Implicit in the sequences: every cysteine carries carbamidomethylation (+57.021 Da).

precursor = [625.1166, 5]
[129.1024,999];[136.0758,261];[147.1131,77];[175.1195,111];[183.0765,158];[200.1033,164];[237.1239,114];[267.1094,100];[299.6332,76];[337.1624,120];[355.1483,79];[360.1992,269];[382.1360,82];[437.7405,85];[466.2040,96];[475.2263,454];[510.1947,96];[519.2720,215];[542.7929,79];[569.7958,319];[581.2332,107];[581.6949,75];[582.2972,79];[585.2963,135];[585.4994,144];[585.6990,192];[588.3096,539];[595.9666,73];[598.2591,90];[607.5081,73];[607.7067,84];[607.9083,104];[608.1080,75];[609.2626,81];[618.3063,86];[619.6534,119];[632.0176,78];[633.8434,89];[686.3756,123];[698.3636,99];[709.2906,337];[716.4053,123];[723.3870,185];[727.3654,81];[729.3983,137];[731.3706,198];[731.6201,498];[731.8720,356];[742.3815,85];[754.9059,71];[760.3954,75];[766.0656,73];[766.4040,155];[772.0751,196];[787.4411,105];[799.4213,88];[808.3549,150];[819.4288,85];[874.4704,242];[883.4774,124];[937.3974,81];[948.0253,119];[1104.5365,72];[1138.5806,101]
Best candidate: AQHEDQVEQYKKELEKTYSAKLDNAR
How sure: confident
Mods: none; Elemental formula: C134H213N39O47; Mass error: -0.3 ppm; Intensity explained: 57%; Bond coverage: 23 of 25; Source protein: Prelamin-A/C (LMNA, P02545); Species: Homo sapiens; Precursor neutral mass: 3120.547 Da
Fragment assignments:
588.3096 → y5
475.2263 → y4
709.2906 → b6
569.7958 → y10++
360.1992 → y3
136.0758 → imm(Y)
874.4704 → y8
519.2720 → y9++
772.0751 → y19+++
585.6990 → y24^5 iso2
200.1033 → b2
183.0765 → b2-NH3
808.3549 → b7
585.4994 → y24^5 iso1
585.2963 → y24^5
883.4774 → y15++
716.4053 → y6
686.3756 → y17+++
337.1624 → b3
175.1195 → y1
581.2332 → b5
787.4411 → y7
1138.5806 → y10
267.1094 → HE internal
698.3636 → y12++
510.1947 → QHED internal
466.2040 → b4
633.8434 → y11++
437.7405 → y8++
819.4288 → y14++
382.1360 → HED internal
937.3974 → b8
355.1483 → b6++
632.0176 → y16+++
754.9059 → y13++

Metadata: Species: Homo sapiens. Recorded for this sample: clinical group: histologically normal; time: fetal; material: gut; extract: basic reversed-phase peptide fractionation; method: basic reversed-phase fractionation, LTQ Orbitrap Elite; fraction: 10. Proteolysis: trypsin. Fragmented by HCD.